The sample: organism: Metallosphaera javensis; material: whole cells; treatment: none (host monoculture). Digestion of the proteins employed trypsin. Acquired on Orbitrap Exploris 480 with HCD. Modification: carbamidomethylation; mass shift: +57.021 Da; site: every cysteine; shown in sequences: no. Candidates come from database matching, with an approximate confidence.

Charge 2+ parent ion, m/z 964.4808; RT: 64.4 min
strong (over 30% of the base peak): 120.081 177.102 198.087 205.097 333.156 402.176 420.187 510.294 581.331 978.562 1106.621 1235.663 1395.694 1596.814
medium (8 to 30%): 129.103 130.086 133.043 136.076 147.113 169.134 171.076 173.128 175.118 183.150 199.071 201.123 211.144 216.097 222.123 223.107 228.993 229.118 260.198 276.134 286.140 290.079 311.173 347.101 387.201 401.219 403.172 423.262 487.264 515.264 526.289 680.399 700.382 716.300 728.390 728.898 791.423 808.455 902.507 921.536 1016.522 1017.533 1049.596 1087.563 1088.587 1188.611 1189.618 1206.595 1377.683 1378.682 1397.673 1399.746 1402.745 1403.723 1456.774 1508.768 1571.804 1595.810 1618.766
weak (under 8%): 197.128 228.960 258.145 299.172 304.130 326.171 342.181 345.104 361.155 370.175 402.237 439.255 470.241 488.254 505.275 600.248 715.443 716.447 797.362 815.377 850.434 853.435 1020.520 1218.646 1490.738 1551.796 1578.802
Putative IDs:
1. GFQSICEGAGLQVASYLK (prob. 0.99)
Calculated monoisotopic mass: 1926.9509 Da
Mass error: -2.0 ppm
Backbone bonds with an ion: 16 of 17
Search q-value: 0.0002
Observed mass: 1926.947 Da
Residues the ladder does not order: G1-F2
Interpreted peaks:
147.113 y1
260.198 y2
423.262 y3
510.294 y4
581.331 y5
680.399 y6
808.455 y7
921.536 y8
978.562 y9
1049.596 y10
1106.621 y11
1235.663 y12
1395.694 y13
1508.768 y14
1595.810 y15
205.097 b2
333.156 b3
420.187 b4
129.103 y1-H2O
130.086 y1-NH3
791.423 y7-NH3
1218.646 y12-NH3
1377.683 y13-H2O
853.435 y16-H2O++
402.176 b4-H2O
515.264 b5-H2O
177.102 a2
173.128 int(SI-CO)
198.087 int(QS-H2O)
201.123 int(SI)
216.097 int(QS)
258.145 int(VAS)
276.134 int(FQ)
290.079 int(CE)
299.172 int(GLQ)
347.101 int(CEG)
361.155 int(SIC)
120.081 Imm-F
133.043 Imm-C(cam)
136.076 Imm-Y
1378.682 y13-H2O isotope
1596.814 y15 isotope